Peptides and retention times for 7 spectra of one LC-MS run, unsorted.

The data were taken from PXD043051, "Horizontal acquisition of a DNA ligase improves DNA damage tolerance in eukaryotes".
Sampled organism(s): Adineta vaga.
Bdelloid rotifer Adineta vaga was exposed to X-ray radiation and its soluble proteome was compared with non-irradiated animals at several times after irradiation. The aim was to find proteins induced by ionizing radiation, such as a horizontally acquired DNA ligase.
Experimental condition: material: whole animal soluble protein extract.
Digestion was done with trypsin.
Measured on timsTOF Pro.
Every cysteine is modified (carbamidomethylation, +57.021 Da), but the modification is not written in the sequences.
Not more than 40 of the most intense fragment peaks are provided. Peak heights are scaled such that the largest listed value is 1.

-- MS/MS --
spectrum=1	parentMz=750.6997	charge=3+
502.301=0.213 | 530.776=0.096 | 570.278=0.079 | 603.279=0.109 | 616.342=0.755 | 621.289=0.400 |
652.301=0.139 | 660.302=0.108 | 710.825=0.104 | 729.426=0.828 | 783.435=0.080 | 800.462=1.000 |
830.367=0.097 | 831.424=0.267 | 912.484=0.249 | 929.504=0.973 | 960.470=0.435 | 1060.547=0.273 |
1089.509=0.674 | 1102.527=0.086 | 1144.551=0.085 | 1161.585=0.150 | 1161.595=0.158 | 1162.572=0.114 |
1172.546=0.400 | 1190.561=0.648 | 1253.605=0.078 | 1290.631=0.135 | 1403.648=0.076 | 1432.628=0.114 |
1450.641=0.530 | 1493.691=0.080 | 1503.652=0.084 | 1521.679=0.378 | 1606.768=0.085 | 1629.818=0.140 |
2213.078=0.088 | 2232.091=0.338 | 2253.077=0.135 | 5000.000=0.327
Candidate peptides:
* FDKETPIEETMEALNDLVR: confident, 99%
Identified fragments: y_4 at 502.30, y_9^2+ at 530.78, internal PIEET at 570.28, b_5-H2O at 603.28, y_5 at 616.34, b_5 at 621.29, b_11-H2O^2+ at 652.30, y_6 at 729.43, y_7-NH3 at 783.44, y_7 at 800.46, b_7 at 831.42, y_8-NH3 at 912.48, y_8 at 929.50, b_8 at 960.47, y_9 at 1060.55, b_9 at 1089.51, y_10 at 1161.60, b_10-H2O at 1172.55, b_10 at 1190.56, y_11 at 1290.63, b_12-H2O at 1432.63, b_12 at 1450.64, a_13 at 1493.69, b_13 at 1521.68, y_14 at 1629.82
RT: 95.0 min

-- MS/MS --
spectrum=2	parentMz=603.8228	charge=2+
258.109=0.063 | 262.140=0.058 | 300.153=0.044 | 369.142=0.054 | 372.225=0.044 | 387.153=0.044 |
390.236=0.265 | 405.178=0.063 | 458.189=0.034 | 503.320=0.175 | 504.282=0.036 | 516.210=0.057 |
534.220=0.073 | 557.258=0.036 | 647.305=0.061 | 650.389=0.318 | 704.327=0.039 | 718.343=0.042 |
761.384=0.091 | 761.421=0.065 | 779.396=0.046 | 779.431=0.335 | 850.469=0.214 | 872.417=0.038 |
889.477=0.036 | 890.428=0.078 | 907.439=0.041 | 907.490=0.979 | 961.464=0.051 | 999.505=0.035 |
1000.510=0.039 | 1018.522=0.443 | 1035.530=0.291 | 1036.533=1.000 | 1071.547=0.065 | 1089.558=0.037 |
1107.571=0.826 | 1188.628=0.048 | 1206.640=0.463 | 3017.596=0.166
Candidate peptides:
* VAEGAEFIKDK: confident, 99%
Identified fragments: internal AEG at 258.11, y_2 at 262.14, b_3 at 300.15, y_3-H2O at 372.23, internal EGAE at 387.15, y_3 at 390.24, internal GAEF at 405.18, y_4 at 503.32, internal FIKD at 504.28, b_6 at 557.26, y_5 at 650.39, b_7 at 704.33, y_6-H2O at 761.42, y_6 at 779.43, y_7 at 850.47, y_8-H2O at 889.48, y_8 at 907.49, y_9-H2O at 1018.52, y_9 at 1036.53, y_10-H2O at 1089.56, y_10 at 1107.57, parent at 1206.64
RT: 22.7 min

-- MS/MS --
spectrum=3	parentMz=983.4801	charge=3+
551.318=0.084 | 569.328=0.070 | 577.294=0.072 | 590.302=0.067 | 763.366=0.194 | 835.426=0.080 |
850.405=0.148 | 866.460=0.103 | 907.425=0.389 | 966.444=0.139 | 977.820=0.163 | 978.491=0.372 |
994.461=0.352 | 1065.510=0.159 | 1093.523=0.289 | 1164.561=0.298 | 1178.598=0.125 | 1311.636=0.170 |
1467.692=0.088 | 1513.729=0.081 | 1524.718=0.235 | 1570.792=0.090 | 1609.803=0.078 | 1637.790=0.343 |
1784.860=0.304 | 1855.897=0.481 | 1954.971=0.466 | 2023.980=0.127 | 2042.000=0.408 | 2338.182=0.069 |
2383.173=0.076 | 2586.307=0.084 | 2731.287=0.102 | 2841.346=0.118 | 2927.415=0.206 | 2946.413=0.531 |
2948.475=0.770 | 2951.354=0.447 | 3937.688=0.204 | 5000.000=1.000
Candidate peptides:
* GHSHFVSDVVISSDGLFAVSGSWDSSLR: confident, 99%
Identified fragments: y_5 at 577.29, y_6 at 763.37, y_7 at 850.41, y_8 at 907.43, b_9 at 966.44, y_9 at 994.46, b_10 at 1065.51, y_10 at 1093.52, y_11 at 1164.56, b_11 at 1178.60, y_12 at 1311.64, b_14 at 1467.69, b_15 at 1524.72, a_16 at 1609.80, b_16 at 1637.79, b_17 at 1784.86, b_18 at 1855.90, b_19 at 1954.97, b_20-H2O at 2023.98, b_20 at 2042.00, y_23 at 2383.17
RT: 99.6 min

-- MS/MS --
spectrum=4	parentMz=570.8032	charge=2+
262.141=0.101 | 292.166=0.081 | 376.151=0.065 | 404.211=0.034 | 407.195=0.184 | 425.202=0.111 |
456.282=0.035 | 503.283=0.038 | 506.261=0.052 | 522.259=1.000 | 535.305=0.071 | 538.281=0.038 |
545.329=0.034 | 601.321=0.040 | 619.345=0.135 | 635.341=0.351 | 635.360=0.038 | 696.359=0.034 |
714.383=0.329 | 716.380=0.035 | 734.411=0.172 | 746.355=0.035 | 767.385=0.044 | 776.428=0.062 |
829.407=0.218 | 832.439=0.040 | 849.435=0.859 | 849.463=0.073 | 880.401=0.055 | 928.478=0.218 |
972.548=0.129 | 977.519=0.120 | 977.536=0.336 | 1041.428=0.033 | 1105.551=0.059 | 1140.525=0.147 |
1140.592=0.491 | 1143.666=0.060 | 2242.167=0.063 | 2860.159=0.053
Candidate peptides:
* YKDVLPYDK: confident, 99%
Identified fragments: y_2 at 262.14, b_2 at 292.17, internal PYD at 376.15, b_3 at 407.20, y_3 at 425.20, internal KDVL at 456.28, b_4 at 506.26, y_4 at 522.26, b_5 at 619.35, y_5 at 635.34, y_6 at 734.41, y_7 at 849.44, y_8 at 977.54, parent at 1140.59
RT: 26.4 min

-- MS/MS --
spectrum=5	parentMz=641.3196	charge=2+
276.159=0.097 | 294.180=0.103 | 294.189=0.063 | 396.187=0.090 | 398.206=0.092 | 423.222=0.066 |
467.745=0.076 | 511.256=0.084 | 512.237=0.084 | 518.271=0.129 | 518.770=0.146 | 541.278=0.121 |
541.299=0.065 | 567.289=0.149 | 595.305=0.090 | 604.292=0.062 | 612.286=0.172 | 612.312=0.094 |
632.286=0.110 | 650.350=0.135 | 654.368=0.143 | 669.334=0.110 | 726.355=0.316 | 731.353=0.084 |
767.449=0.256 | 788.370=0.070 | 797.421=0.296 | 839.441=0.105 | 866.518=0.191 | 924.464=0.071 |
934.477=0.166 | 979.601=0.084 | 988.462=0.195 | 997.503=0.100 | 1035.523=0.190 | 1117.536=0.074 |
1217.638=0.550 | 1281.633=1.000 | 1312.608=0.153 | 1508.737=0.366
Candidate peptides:
* M(+15.99)VTHFVQEFK: confident, 99%
Identified fragments: y_2 at 294.18, y_3 at 423.22, y_7^2+ at 467.75, y_8^2+ at 518.27, y_8^2+ isotope at 518.77, a_5 at 604.29, b_5 at 632.29, y_5 at 650.35, b_6 at 731.35, y_6 at 797.42, y_7 at 934.48, b_8 at 988.46, y_8 at 1035.52, parent at 1281.63
RT: 28.6 min

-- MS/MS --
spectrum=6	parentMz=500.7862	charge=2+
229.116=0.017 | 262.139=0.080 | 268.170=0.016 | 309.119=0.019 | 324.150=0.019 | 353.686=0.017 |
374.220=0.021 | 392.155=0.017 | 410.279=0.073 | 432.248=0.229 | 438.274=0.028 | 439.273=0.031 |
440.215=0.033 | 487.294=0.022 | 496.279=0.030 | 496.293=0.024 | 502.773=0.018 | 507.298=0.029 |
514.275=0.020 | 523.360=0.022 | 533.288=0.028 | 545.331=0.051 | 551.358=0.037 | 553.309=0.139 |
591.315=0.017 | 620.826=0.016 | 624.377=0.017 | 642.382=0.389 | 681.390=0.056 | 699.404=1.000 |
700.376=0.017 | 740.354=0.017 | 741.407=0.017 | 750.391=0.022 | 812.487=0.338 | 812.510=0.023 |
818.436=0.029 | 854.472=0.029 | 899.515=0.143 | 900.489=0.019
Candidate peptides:
* TSLGPLGLDK: confident, 99%
Identified fragments: internal LD at 229.12, y_2 at 262.14, y_4 at 432.25, internal PLGLD at 496.28, y_5 at 545.33, y_6-H2O at 624.38, y_6 at 642.38, y_7-H2O at 681.39, y_7 at 699.40, y_8 at 812.49, b_9 at 854.47, y_9 at 899.52
RT: 45.1 min

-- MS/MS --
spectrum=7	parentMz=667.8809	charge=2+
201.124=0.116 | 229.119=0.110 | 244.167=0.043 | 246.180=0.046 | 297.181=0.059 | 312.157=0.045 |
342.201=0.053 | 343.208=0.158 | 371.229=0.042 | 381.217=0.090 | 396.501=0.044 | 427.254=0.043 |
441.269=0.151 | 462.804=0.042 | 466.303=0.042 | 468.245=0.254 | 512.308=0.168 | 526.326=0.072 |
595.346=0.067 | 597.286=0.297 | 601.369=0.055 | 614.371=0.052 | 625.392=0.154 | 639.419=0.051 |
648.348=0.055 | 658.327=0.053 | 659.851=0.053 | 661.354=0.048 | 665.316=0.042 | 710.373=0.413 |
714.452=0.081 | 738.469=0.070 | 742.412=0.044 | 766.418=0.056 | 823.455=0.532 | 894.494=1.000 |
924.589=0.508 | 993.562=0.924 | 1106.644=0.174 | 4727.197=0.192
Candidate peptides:
* DLIVALLESFSK: confident, 99%
Identified fragments: a_2 at 201.12, b_2 at 229.12, b_3 at 342.20, y_3 at 381.22, internal ALLE at 427.25, b_4 at 441.27, y_4 at 468.25, b_5 at 512.31, y_5 at 597.29, y_11-H2O^2+ at 601.37, b_6 at 625.39, y_6 at 710.37, b_7 at 738.47, y_7 at 823.46, y_8 at 894.49, y_9 at 993.56, y_10 at 1106.64
RT: 99.9 min